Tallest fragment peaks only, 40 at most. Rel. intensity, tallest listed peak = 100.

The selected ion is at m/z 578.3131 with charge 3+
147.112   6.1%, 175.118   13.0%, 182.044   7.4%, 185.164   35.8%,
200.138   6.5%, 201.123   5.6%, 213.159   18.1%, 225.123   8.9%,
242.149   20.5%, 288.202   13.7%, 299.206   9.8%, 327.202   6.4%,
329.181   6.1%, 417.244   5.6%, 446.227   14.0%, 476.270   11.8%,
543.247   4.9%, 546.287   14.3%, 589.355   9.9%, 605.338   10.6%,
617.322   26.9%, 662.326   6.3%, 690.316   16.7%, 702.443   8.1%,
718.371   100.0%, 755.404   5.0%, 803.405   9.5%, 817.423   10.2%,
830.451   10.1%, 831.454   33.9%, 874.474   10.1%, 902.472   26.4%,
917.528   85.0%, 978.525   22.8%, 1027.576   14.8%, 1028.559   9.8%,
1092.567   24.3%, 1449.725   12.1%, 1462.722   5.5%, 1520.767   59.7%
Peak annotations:
175.118	y1 +R
288.202	y2 +L
417.244	y3 +E
546.287	y4 +E
617.322	y5 +A
718.371	y6 +T
831.454	y7 +I
978.525	y8 +F
1092.567	y9 +N
1449.725	y12 +GDK[+57.0215]
1520.767	y13 +A
817.423	y14 2+ +L
213.159	b2 +VL
755.404	b7
902.472	b8 +F
185.164	a2
874.474	a8
242.149	internal LAG
Putative IDs:
1) VLAGDK[+57.0215]NFITAEELR 0.65
2) VLAGD[+57.0215]KNFITAEELR 0.10
3) something unlisted 0.25
The site of the modification is ambiguous.

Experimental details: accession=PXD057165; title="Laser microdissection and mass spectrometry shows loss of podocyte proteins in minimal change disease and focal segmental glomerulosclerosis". organism=Homo sapiens. Enzyme: trypsin. Instrument of acquisition: Q Exactive.